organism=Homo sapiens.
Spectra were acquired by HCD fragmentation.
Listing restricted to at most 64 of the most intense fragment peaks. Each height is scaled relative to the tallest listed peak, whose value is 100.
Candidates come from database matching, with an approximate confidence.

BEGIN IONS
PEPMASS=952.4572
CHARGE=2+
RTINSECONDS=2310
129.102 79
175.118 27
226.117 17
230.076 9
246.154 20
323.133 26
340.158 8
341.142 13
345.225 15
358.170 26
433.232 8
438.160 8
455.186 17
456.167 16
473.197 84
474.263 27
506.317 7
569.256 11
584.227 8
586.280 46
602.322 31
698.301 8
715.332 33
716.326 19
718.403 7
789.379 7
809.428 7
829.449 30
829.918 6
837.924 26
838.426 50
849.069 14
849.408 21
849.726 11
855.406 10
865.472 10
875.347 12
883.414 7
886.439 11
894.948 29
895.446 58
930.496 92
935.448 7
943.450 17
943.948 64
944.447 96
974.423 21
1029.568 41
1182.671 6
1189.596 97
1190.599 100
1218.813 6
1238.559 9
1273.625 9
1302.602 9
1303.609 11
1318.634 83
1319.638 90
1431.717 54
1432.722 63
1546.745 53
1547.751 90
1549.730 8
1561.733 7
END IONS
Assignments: 175.118 y1 | 230.076 b2 | 246.154 y2 | 340.158 b3-18 | 341.142 b3-17 | 345.225 y3 | 358.170 b3 | 455.186 b4-18 | 456.167 b4-17 | 473.197 b4 | 474.263 y4 | 569.256 b5-17 | 586.280 b5 | 602.322 y5 | 698.301 b6-17 | 829.449 y7 | 837.924 y14(2+) | 838.426 y14(2+) iso1 | 875.347 b7 | 886.439 y15-17(2+) | 894.948 y15(2+) | 895.446 y15(2+) iso1 | 930.496 y8 | 943.450 parent-18(2+) | 943.948 parent-17(2+) | 944.447 parent-17(2+) iso1 | 974.423 b8 | 1029.568 y9 | 1189.596 y10 | 1190.599 y10 iso1 | 1302.602 b11 | 1303.609 b11 iso1 | 1318.634 y11 | 1319.638 y11 iso1 | 1431.717 y12 | 1432.722 y12 iso1 | 1546.745 y13 | 1547.751 y13 iso1
Plausible peptides:
#1 DNKDLEC[Carbamidomethyl]VTNLQEVAR (confidence 99%)
PTMs: carbamidomethylation on C7 | Chemical formula: C77H130N24O30S | Monoisotopic mass: 1902.9105 Da | Matched intensity: 81% | Protein's organism: Homo sapiens